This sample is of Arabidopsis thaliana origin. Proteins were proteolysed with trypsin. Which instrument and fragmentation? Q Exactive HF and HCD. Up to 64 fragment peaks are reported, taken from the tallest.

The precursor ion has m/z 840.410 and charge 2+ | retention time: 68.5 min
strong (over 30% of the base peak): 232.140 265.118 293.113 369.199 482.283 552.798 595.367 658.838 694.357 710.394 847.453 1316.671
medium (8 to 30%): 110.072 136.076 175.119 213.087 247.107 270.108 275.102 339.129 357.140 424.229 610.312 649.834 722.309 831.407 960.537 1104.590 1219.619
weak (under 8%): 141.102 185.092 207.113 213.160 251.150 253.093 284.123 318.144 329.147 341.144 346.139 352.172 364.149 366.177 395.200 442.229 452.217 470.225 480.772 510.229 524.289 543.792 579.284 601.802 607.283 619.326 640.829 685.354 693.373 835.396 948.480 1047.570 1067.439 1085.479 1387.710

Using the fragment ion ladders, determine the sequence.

Precursor record: m/z 840.410 | charge 2+ | neutral mass 1678.805 Da.

y series, C-terminal residue first, counted from water plus a proton (19.018):
y1 175.119: +156.101 = R
y2 232.140: +57.021 = G
y3 369.199: +137.059 = H
y4 482.283: +113.084 = L/I
y5 595.367: +113.084 = L/I
y6 710.394: +115.027 = D
y7 847.453: +137.059 = H
y8 960.537: +113.084 = L/I
y9 1047.570: +87.033 = S
y10 1104.590: +57.020 = G
Taking the last y ion from MH+ leaves 575.22 = a gap that this step does not resolve

Putting the steps together: <gap 575.22>GSLHDLLHGR. This is not a full sequence. L is written for L/I.

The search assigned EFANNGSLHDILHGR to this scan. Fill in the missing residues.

EFANN accounts for the 575.22 gap (calc. 575.234).
Peptide mass: 1678.818 Da (calculated).

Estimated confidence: probable
What each peak is:
175.119  y1
232.140  y2
369.199  y3
482.283  y4
595.367  y5
710.394  y6
847.453  y7
424.229  y7(2+)
960.537  y8
480.772  y8(2+)
1047.570  y9
524.289  y9(2+)
1104.590  y10
552.798  y10(2+)
352.172  y3-17
693.373  y6-17
543.792  y10-18(2+)
831.407  prec-18(2+)
251.150  internal LH
253.093  internal HD
366.177  internal LHD
110.072  imm H